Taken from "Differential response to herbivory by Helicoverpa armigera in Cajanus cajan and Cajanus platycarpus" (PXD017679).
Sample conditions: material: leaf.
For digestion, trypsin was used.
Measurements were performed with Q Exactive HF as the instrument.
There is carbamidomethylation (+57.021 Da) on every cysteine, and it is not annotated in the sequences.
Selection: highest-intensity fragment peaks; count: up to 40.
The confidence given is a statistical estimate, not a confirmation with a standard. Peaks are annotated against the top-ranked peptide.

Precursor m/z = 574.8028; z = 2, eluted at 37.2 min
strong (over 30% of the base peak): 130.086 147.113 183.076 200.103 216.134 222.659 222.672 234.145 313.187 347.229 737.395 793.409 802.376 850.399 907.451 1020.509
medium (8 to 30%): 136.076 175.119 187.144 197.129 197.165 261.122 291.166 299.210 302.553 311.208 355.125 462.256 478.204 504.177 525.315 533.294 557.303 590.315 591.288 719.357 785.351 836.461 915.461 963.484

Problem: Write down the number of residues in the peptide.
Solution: Residue count: 10.

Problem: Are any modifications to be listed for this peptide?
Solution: Nope.

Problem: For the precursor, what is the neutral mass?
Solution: 1147.591 Da, obtained as 2 × (m/z − 1.00728).

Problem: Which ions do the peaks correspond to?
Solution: y1 +K (147.113) | y2 +S (234.145) | y3 +L (347.229) | y4 +D (462.256) | y5 +Q (590.315) | y6 +E (719.357) | y7 +M (850.399) | y8 +L (963.484) | y9 +G (1020.509) | b3 +KGL (299.210) | b7 (802.376) | b8 +L (915.461) | y1-NH3 (130.086) | y2-H2O (216.134) | b7-NH3 (785.351) | int. MEQD (504.177)

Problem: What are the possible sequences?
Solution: KGLMEQDLSK
Estimated confidence: secure
Likely co-fragmented peptide: KLNPYLESGK [z=2] - y3 (291.166) | y5 (533.294) | y7 (793.409) | y8 (907.451)